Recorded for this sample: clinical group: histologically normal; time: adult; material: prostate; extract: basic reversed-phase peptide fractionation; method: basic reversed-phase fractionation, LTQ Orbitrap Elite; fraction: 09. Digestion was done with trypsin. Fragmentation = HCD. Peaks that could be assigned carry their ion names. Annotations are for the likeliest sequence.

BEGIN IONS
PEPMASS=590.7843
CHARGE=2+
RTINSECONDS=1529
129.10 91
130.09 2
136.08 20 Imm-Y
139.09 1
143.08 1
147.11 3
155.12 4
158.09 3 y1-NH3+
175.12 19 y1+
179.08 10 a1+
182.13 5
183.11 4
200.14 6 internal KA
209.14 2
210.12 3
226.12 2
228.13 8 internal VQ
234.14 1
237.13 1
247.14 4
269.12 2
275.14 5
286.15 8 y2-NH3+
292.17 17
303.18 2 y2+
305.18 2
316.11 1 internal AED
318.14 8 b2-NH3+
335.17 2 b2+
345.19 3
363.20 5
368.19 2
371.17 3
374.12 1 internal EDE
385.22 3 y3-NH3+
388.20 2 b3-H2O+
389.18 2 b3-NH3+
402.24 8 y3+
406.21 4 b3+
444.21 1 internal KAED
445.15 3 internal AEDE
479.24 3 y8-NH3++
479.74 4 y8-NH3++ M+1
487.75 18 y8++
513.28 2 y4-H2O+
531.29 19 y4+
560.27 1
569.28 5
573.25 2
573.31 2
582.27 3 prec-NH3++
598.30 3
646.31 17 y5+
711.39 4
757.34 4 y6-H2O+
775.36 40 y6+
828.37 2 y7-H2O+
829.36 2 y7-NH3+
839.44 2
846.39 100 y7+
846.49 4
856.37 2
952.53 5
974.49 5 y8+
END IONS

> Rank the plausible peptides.
[Carbamyl]-YKAEDEVQR, 99%